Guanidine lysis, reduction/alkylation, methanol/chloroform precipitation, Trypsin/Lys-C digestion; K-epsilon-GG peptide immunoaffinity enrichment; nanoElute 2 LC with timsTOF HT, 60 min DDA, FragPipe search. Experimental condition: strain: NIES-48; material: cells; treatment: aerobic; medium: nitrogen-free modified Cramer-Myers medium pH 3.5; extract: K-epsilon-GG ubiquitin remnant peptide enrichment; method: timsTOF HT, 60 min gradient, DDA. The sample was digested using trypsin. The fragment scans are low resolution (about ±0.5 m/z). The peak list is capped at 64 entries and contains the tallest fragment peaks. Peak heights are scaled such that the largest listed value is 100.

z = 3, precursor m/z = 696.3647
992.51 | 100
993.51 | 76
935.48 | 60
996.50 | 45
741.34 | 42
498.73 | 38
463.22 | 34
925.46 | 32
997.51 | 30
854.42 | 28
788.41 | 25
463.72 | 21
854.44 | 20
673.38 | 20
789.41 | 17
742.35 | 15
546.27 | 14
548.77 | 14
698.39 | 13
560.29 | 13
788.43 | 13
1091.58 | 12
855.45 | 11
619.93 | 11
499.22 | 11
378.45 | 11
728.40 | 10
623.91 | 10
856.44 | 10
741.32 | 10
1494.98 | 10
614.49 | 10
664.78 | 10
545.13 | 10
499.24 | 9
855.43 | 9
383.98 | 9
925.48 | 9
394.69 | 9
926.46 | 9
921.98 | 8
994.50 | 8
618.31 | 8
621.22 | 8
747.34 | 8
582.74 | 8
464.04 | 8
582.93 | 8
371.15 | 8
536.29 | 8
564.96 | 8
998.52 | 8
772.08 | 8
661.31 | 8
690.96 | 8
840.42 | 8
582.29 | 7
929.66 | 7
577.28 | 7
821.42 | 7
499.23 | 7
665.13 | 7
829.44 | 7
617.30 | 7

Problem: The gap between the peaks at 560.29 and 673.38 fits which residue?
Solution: Gap of 113.09 observed, consistent with residue mass 113.08 for leucine or isoleucine (L/I).

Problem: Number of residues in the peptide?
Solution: 18 amino acid residues.

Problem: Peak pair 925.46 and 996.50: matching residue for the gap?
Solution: The difference is 71.04, which corresponds to alanine (A), residue mass 71.04.

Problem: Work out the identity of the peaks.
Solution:
560.29 y4
673.38 y5 +L
788.41 y6 +D
394.69 y6++
935.48 y7 +F
992.51 y8 +G
1091.58 y9 +V
546.27 y9++
582.29 y10++ +A
617.30 y11++ +A
741.34 b6
371.15 b6++
854.42 b7 +I
925.46 b8 +A
463.22 b8++
996.50 b9 +A
498.73 b9++
548.77 b10++ +V
577.28 b11++ +G
742.35 b6 isotope
993.51 y8 isotope
997.51 b9 isotope

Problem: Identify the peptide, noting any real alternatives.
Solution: VHIFDEIAAVGFDLWQVK (firm)

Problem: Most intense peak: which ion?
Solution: The peak at m/z 992.51 is the ion y8, which here means the last 8 residues (GFDLWQVK), charge 1+.

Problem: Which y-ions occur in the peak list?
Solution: y4, y5, y6, y7, y8, y9, y10 and y11.